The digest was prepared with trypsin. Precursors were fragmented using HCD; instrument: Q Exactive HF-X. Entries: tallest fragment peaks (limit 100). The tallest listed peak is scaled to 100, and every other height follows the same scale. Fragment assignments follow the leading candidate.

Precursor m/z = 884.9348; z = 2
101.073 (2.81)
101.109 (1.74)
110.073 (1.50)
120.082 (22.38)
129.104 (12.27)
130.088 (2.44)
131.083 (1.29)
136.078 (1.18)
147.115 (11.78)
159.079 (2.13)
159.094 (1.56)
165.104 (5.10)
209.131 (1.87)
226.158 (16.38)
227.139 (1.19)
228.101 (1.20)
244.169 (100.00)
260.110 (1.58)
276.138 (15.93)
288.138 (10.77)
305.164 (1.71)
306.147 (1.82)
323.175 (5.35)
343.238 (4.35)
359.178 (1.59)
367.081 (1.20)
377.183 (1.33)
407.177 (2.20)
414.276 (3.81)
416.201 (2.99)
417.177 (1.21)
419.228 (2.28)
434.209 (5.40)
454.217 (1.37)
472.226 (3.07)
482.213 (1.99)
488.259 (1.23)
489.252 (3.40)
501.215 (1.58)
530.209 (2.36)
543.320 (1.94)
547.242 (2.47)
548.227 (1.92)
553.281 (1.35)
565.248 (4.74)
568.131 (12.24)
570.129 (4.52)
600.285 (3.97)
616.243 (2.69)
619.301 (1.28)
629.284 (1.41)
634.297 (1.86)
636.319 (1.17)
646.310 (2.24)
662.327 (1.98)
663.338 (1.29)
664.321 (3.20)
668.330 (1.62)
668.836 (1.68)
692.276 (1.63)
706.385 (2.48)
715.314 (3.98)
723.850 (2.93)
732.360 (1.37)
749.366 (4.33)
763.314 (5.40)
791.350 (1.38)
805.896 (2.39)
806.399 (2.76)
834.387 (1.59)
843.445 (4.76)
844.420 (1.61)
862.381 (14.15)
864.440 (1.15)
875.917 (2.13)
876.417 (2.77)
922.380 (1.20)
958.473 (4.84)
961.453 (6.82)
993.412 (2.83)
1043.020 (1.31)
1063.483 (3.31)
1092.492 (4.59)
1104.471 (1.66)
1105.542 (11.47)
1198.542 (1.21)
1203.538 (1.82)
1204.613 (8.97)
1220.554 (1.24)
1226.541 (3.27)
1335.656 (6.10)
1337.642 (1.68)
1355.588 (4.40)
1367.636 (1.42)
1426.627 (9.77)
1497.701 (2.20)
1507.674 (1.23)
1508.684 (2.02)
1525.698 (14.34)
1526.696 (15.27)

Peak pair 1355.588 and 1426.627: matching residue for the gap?
It works out to 71.039, which fits alanine (A) (residue mass 71.037).

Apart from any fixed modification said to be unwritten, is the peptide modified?
The answer is no.

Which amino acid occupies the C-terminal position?
K = lysine.

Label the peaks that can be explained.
{"y(2)": 244.169, "F immonium": 120.082, "y(2)-H2O": 226.158, "int(FQ)": 276.138, "b(13) iso1": 1526.696, "b(13)": 1525.698, "y(1)-H2O": 129.104, "y(1)": 147.115, "y(9)": 1105.542, "b(3)-H2O": 288.138, "b(12)": 1426.627, "y(10)": 1204.613, "y(11)": 1335.656, "b(4)": 434.209, "y(8)": 958.473, "y(7)": 843.445, "b(5)": 565.248, "b(11)": 1355.588, "y(3)": 343.238, "y(4)": 414.276, "b(9)": 1063.483, "b(10)": 1226.541, "b(6)": 664.321, "b(4)-H2O": 416.201, "y(12)-NH3 2+": 723.850, "Q immonium": 101.073, "precursor-NH3 2+": 876.417, "y(13) 2+ iso1": 806.399, "y(6)": 706.385, "b(5)-H2O": 547.242, "y(1)-NH3": 130.088, "y(13) 2+": 805.896, "b(6)-H2O": 646.310, "a(13)": 1497.701, "int(FQM)": 407.177, "b(2)": 159.079, "b(13)-H2O iso1": 1508.684, "y(5)": 543.320, "b(5)-NH3": 548.227, "b(3)": 306.147, "K immonium": 101.109, "y(11) 2+ iso1": 668.836, "y(11) 2+": 668.330, "int(QMV)": 359.178, "int(QM)": 260.110, "int(HYEA)": 501.215, "H immonium": 110.073, "y(12) 2+": 732.360, "y(9) 2+": 553.281, "int(TFQ)": 377.183, "a(2)": 131.083, "b(13)-H2O": 1507.674, "b(4)-NH3": 417.177, "a(10)": 1198.542, "y(2)-NH3": 227.139, "Y immonium": 136.078}

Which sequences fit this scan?
GTFQMVFDHYEAVPK - 0.99